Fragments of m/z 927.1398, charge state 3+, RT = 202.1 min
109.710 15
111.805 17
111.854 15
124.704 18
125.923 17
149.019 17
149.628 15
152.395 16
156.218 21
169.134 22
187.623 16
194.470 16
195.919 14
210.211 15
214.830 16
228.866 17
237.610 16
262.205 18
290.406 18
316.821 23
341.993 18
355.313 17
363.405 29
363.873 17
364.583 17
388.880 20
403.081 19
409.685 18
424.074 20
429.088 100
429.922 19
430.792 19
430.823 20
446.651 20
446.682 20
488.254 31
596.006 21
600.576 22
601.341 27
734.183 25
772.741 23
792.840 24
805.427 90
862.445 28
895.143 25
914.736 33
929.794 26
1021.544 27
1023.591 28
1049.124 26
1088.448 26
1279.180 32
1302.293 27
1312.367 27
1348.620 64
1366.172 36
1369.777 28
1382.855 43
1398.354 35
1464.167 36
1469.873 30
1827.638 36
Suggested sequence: (+229.16)-EEIFGPVMSVLPFDTEDEVIQR (possible)
Fragment matches: y11 (1348.620), b2 (488.254), b3 (601.341), b5 (805.427)

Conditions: Source organism: Cyprinodon variegatus. The sample: run type: fraction series; material: liver; sex: male; TMT mix: 5 ethinyl estradiol 100 ng/L pools and 5 solvent control (DMSO) pools; time: 7 days exposure. The proteins underwent trypsin digestion. Spectra were acquired on LTQ Orbitrap Elite.